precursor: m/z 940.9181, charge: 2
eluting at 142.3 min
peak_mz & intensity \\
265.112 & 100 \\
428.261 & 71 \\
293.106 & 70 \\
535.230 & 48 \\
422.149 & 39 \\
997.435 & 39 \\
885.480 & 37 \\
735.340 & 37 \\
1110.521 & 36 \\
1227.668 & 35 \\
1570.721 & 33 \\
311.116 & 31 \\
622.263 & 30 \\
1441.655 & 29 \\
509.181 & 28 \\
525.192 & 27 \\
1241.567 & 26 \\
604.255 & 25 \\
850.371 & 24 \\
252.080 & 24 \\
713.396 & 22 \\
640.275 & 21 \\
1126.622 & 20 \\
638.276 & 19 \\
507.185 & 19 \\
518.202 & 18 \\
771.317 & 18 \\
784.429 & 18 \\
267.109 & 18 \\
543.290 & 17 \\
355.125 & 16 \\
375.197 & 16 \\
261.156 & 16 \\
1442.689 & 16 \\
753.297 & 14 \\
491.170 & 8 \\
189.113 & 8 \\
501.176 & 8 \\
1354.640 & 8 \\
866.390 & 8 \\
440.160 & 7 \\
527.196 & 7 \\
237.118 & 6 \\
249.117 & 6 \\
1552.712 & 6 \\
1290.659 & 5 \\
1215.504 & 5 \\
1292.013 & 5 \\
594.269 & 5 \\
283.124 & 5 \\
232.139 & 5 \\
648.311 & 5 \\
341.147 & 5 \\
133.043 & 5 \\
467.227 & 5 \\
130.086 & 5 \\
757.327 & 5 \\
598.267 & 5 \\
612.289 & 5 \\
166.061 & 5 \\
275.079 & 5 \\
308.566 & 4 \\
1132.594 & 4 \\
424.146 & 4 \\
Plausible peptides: {"[+42.0106]-MHESLMLFDSIC[+57.0215]NNK": 0.75, "another sequence or form": 0.25}
Fragment ions:
y2: 261.156
y3: 375.197
y4: 535.230
y5: 648.311
y6: 735.340
y7: 850.371
y8: 997.435
y9: 1110.521
y10: 1241.567
y11: 1354.640
y12: 1441.655
y13: 1570.721
b2: 311.116
b3: 440.160
b4: 527.196
b5: 640.275
b6: 771.317
y1-NH3: 130.086
y4-NH3: 518.202
y10-H2O++: 612.289
y13-H2O: 1552.712
b2-H2O: 293.106
b3-H2O: 422.149
b4-H2O: 509.181
b5-H2O: 622.263
b6-H2O: 753.297
b7-H2O: 866.390
b10-H2O: 1215.504
a2: 283.124
internal HE: 267.109
internal C[+57.0215]N: 275.079
internal HESL: 467.227
immonium C(cam): 133.043

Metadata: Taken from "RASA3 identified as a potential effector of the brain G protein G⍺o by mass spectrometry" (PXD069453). The origin of the sample is Mus musculus. Digestion was done with trypsin. Recorded with HCD fragmentation (instrument: Q Exactive Plus).